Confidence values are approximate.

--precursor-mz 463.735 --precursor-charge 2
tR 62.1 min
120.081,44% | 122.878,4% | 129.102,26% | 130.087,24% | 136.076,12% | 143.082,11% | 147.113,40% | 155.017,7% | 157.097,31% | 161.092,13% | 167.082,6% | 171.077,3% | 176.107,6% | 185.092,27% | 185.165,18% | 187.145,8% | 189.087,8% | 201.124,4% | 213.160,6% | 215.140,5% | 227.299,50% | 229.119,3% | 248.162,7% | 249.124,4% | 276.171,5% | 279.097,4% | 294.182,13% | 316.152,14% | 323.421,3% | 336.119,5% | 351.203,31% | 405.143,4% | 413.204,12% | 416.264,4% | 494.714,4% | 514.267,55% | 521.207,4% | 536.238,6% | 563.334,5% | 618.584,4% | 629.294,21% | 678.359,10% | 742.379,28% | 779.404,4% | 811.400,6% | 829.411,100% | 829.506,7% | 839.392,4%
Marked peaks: {"147.113": "y_1 +K", "294.182": "y_2 +F", "351.203": "y_3 +G", "514.267": "y_4 +Y", "629.294": "y_5 +D", "742.379": "y_6 +L", "829.411": "y_7 +S", "185.092": "b_2 +PS", "413.204": "b_4 +LD", "129.102": "y_1-H2O", "130.087": "y_1-NH3", "276.171": "y_2-H2O", "249.124": "y_4-NH3 2+", "811.400": "y_7-H2O", "167.082": "b_2-H2O", "157.097": "a_2", "201.124": "int(SL)", "229.119": "int(LD)", "279.097": "int(DY)", "316.152": "int(SLD)", "336.119": "int(DYG)", "120.081": "imm. F", "136.076": "imm. Y"}
Peptide candidates:
#1 PSLDYGFK	confident, 99%
PTMs: none; Molecular formula: C44H63N9O13; Calculated monoisotopic mass: 925.4545 Da; Bonds covered: 7 of 7; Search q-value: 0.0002; Measured neutral mass: 925.455 Da; Specificity: one end was not made by the enzyme; Residues the ladder does not order: none

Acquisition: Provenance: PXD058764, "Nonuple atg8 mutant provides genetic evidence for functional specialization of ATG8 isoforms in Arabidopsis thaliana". The sample was taken from Arabidopsis thaliana. The sample: strain: Col-0; material: seedlings, 7-day-old; extract: streptavidin pull-down of biotinylated proteins, on-bead trypsin digest. The digest was prepared with trypsin. Spectra were acquired by HCD fragmentation; the instrument was Orbitrap Exploris 480.